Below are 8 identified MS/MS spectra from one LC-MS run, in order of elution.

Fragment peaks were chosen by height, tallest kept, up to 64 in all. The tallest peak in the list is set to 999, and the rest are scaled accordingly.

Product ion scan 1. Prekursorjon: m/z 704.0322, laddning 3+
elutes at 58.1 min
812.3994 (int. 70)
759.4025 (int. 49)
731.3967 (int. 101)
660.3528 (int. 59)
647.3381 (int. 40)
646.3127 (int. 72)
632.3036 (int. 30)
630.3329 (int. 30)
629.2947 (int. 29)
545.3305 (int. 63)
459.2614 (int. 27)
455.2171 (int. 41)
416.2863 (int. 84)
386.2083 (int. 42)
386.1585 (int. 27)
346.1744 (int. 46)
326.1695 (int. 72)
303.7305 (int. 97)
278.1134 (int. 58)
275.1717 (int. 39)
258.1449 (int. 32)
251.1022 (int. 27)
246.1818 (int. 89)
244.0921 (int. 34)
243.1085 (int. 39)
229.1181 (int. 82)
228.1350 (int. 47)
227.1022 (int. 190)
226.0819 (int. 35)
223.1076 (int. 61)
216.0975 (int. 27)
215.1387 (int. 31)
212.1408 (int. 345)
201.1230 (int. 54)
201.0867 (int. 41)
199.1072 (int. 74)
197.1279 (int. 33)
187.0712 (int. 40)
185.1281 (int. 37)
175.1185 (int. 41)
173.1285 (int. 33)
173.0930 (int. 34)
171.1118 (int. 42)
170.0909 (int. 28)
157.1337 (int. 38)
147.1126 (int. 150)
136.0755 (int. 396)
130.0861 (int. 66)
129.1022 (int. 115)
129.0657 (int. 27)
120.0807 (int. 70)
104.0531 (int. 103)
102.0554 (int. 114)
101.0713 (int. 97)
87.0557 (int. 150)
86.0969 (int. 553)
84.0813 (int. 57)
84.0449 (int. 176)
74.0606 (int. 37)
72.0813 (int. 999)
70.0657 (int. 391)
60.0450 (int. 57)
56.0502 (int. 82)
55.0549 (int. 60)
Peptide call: VQNHLGYPEVELADEGLVK, probability 90%
Precursor error: +0.3 ppm
Protein's organism: Fructobacillus tropaeoli
Residues the ladder does not order: V1-Q2, N3-Y7, P8-L12, G16-L17
Peak assignments: y1 at 147.1126, y1(2+) at 74.0606, y2 at 246.1818, y4 at 416.2863, y5 at 545.3305, y6 at 660.3528, y7 at 731.3967, b2 at 228.1350, b7 at 812.3994, y1-H2O at 129.1022, y1-NH3 at 130.0861, b6-NH3 at 632.3036, LA-CO internal at 157.1337, LG internal at 171.1118, LA internal at 185.1281, AD internal at 187.0712, PE-CO internal at 199.1072, EV-CO internal at 201.1230, PE internal at 227.1022, EV internal at 229.1181, QN internal at 243.1085, PEV internal at 326.1695, PEVE internal at 455.2171, imm P at 70.0657, imm V at 72.0813, imm E-H2O at 84.0449, imm K-NH3 at 84.0813, imm L/I at 86.0969, imm N at 87.0557, imm Q at 101.0713, imm E at 102.0554, imm Y at 136.0755

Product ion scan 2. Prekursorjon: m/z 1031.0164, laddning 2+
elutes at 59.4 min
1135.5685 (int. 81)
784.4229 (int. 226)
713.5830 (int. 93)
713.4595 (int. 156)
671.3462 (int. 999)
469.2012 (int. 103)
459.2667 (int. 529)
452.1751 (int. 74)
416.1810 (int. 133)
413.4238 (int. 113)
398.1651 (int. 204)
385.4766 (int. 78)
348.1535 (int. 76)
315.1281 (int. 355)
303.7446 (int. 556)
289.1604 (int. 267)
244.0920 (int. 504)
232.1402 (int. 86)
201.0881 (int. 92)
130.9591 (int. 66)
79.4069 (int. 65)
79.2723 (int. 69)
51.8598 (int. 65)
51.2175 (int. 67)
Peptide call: NEATAEGYQTLVIPDGIGGR, probability 90%
Precursor error: +0.4 ppm
Protein's organism: Fructobacillus tropaeoli
Residues the ladder does not order: N1-E2, A5-V12, P14-D15, G16-I17, G19-R20
Peak assignments: y2 at 232.1402, y3 at 289.1604, y5 at 459.2667, y7 at 671.3462, y8 at 784.4229, b2 at 244.0920, b3 at 315.1281, b4 at 416.1810, b4-H2O at 398.1651, b5-H2O at 469.2012, EA internal at 201.0881

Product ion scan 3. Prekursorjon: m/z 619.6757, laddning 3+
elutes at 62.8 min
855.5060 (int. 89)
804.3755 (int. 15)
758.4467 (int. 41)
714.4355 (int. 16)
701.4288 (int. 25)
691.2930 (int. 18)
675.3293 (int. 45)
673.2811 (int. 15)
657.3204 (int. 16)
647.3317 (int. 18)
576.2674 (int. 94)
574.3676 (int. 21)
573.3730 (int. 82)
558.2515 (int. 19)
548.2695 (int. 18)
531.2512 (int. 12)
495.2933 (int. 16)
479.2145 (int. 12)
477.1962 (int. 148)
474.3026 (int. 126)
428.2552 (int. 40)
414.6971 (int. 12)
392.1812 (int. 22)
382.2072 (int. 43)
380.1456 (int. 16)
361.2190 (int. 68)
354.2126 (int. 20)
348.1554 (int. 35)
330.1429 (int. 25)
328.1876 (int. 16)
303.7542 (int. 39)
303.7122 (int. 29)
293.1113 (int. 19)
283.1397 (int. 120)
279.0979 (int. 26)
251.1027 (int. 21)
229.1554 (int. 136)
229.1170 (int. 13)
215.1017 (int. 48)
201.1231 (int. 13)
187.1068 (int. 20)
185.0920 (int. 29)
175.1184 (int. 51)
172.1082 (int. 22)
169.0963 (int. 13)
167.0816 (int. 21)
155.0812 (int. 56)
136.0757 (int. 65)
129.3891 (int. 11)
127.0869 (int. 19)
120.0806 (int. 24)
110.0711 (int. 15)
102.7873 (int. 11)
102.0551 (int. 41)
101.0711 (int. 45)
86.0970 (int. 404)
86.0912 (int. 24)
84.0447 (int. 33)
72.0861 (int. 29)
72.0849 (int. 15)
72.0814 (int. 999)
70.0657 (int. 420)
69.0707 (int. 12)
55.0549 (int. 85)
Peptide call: VDIPSYEVVPGQVISVR, probability 99%
Precursor error: +0.5 ppm
Protein's organism: Fructobacillus tropaeoli
Residues the ladder does not order: V1-D2, P4-Y6, S15-V16
Peak assignments: y1 at 175.1184, y3 at 361.2190, y4 at 474.3026, y5 at 573.3730, y6 at 701.4288, y7 at 758.4467, y8 at 855.5060, y8(2+) at 428.2552, b2 at 215.1017, b3 at 328.1876, b6 at 675.3293, b7 at 804.3755, y3-H2O(2+) at 172.1082, b6-H2O at 657.3204, a2 at 187.1068, PG-CO internal at 127.0869, PG internal at 155.0812, PS-H2O internal at 167.0816, PS internal at 185.0920, IS internal at 201.1231, DI internal at 229.1170, SY internal at 251.1027, PGQ internal at 283.1397, YE internal at 293.1113, PSY-H2O internal at 330.1429, PSY internal at 348.1554, SYE internal at 380.1456, VPGQ internal at 382.2072, YEV internal at 392.1812, PSYE internal at 477.1962, SYEV internal at 479.2145, PGQVI internal at 495.2933, PSYEV internal at 576.2674, imm P at 70.0657, imm V at 72.0814, imm E-H2O at 84.0447, imm L/I at 86.0970, imm Q at 101.0711, imm E at 102.0551, imm Y at 136.0757

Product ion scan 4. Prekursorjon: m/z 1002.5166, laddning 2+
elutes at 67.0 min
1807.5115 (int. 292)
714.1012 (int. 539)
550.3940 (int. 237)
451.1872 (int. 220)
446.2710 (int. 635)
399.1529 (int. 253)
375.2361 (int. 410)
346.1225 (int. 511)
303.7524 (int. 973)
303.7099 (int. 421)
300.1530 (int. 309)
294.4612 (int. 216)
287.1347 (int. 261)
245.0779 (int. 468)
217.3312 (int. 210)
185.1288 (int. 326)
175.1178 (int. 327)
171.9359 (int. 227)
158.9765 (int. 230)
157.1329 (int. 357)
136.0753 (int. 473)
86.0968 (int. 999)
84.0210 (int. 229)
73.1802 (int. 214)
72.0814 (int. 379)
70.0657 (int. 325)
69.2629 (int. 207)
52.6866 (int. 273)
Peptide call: AIDETGQVLDSASSALASLR, probability 90%
Precursor error: +0.8 ppm
Protein's organism: Fructobacillus tropaeoli
Residues the ladder does not order: A1-I2, E4-L16, S18-L19
Peak assignments: y1 at 175.1178, y3 at 375.2361, y4 at 446.2710, b2 at 185.1288, b3 at 300.1530, a2 at 157.1329, TGQ internal at 287.1347, DET internal at 346.1225, imm V at 72.0814, imm L/I at 86.0968

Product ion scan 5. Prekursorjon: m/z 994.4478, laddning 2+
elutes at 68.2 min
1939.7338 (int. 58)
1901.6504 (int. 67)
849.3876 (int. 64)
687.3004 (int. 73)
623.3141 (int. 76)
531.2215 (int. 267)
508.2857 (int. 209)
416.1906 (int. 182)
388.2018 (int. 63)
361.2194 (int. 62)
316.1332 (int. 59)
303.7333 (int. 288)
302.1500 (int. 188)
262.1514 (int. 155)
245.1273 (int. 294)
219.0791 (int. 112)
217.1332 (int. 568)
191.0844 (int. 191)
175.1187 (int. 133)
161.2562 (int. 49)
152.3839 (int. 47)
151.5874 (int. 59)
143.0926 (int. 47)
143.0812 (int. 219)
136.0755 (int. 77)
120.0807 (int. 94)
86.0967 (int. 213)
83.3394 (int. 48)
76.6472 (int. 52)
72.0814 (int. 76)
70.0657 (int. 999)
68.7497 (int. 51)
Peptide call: SMPFGNDGVFSPEDFVSR, probability 90%
Precursor error: +1.4 ppm
Protein's organism: Fructobacillus tropaeoli
Residues the ladder does not order: S1-M2, F4-E13
Peak assignments: y1 at 175.1187, y2 at 262.1514, y3 at 361.2194, y4 at 508.2857, y5 at 623.3141, b2 at 219.0791, b3 at 316.1332, y2-NH3 at 245.1273, a2 at 191.0844, PFG internal at 302.1500, PFGN internal at 416.1906, PFGND internal at 531.2215, imm P at 70.0657, imm V at 72.0814, imm F at 120.0807

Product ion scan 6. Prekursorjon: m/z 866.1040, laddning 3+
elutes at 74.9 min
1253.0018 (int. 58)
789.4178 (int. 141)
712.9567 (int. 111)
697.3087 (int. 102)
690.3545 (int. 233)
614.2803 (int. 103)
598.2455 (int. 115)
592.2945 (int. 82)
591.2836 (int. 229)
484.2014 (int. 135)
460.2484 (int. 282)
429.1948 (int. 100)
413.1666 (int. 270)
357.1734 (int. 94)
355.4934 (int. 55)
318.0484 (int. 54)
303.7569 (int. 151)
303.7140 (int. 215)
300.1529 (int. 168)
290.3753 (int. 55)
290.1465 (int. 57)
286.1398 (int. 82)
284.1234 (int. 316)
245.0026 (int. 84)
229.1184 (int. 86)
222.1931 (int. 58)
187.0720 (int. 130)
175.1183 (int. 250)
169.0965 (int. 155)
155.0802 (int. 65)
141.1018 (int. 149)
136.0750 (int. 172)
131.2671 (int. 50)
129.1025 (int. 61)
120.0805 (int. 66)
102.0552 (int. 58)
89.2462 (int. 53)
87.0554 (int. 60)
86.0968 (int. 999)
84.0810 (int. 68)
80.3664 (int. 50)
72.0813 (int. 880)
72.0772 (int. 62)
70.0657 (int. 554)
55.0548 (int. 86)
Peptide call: DALENAGIDLVPADEANVVVMGLDR, probability 90%
Precursor error: +2.0 ppm
Protein's organism: Fructobacillus tropaeoli
Residues the ladder does not order: D1-A2, N5-A6, G7-V18, G22-L23
Peak assignments: y1 at 175.1183, y2 at 290.1465, y4 at 460.2484, y5 at 591.2836, y6 at 690.3545, y7 at 789.4178, b2 at 187.0720, b3 at 300.1529, b4 at 429.1948, b6 at 614.2803, PA-CO internal at 141.1018, PA internal at 169.0965, ID internal at 229.1184, PAD internal at 284.1234, GID internal at 286.1398, LEN internal at 357.1734, PADE internal at 413.1666, PADEA internal at 484.2014, PADEAN internal at 598.2455, imm P at 70.0657, imm V at 72.0813, imm L/I at 86.0968, imm N at 87.0554, imm E at 102.0552

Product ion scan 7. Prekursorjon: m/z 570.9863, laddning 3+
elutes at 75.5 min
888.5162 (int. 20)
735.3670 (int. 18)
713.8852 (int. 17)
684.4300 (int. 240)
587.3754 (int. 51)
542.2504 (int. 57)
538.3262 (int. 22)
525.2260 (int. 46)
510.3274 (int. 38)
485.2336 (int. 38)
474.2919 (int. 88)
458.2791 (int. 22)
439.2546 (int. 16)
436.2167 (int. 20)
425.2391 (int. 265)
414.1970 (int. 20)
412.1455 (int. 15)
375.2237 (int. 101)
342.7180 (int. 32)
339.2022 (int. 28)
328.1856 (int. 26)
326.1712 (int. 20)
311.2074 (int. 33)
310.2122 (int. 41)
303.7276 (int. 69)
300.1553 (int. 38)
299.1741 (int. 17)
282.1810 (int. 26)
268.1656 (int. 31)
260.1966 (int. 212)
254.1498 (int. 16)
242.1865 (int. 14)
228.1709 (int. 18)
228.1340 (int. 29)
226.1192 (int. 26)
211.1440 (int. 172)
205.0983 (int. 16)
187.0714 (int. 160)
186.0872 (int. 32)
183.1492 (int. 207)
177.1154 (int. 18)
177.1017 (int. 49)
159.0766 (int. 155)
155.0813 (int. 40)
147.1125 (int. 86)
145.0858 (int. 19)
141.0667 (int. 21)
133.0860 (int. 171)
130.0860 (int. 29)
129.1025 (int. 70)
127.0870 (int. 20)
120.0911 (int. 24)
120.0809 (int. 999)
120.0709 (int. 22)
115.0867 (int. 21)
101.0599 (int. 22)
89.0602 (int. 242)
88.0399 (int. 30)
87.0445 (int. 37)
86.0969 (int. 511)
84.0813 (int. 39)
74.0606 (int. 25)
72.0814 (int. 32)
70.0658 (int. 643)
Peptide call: DALNAGPLAGFPLVDLK, probability 99%
Precursor error: +1.1 ppm
Protein's organism: Fructobacillus tropaeoli
Residues the ladder does not order: D1-A2, G6-A9, G10-F11
Peak assignments: y1 at 147.1125, y1(2+) at 74.0606, y2 at 260.1966, y3 at 375.2237, y4 at 474.2919, y5 at 587.3754, y6 at 684.4300, y6(2+) at 342.7180, y8 at 888.5162, b2 at 187.0714, b3 at 300.1553, b4 at 414.1970, b5 at 485.2336, y1-H2O at 129.1025, y1-NH3 at 130.0860, y2-H2O at 242.1865, b6-NH3 at 525.2260, b8-NH3 at 735.3670, a1 at 88.0399, a2 at 159.0766, GP-CO internal at 127.0870, GP internal at 155.0813, GF-CO internal at 177.1017, PL-CO internal at 183.1492, NA internal at 186.0872, GF internal at 205.0983, PL internal at 211.1440, AGP internal at 226.1192, LN internal at 228.1340, GPL internal at 268.1656, PLA internal at 282.1810, PLV internal at 310.2122, LVD internal at 328.1856, AGPL internal at 339.2022, PLVD internal at 425.2391, PLVDL internal at 538.3262, imm P at 70.0658, imm V at 72.0814, imm K-NH3 at 84.0813, imm L/I at 86.0969, imm F at 120.0809

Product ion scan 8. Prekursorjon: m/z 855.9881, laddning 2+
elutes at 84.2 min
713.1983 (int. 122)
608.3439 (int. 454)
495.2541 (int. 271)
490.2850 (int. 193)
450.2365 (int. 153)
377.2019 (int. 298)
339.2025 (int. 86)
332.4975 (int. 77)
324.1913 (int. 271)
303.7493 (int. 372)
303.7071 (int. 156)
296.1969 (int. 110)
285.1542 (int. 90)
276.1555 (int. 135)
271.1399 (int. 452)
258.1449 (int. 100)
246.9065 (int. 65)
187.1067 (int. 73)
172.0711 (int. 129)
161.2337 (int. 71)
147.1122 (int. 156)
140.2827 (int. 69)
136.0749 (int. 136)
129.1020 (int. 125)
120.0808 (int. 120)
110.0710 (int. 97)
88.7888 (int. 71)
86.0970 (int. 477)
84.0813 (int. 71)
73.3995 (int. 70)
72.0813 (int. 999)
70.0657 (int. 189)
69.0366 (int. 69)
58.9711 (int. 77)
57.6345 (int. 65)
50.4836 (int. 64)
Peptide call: (pyro)-QLVGNLAQSLTLLTEK, probability 90%
Precursor error: +3.1 ppm
Residues the ladder does not order: Q1-V3, G4-N5, A7-L12
Peak assignments: y1 at 147.1122, y2 at 276.1555, y3 at 377.2019, y4 at 490.2850, b3 at 324.1913, b5 at 495.2541, b6 at 608.3439, y1-H2O at 129.1020, y2-H2O at 258.1449, a3 at 296.1969, GN internal at 172.0711, VGN internal at 271.1399, GNL internal at 285.1542, imm V at 72.0813, imm K-NH3 at 84.0813, imm L/I at 86.0970

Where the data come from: The biological source of the sample is Fructobacillus tropaeoli. Conditions of this sample: strain: CRL 2034; material: cell-free extract; medium: MRSf; time: 24 h growth; extract: size-exclusion chromatography selenium peak fraction, trypsin digest. Cleavage enzyme: trypsin. Instrument used: Q Exactive HF. Fragmentation used: HCD.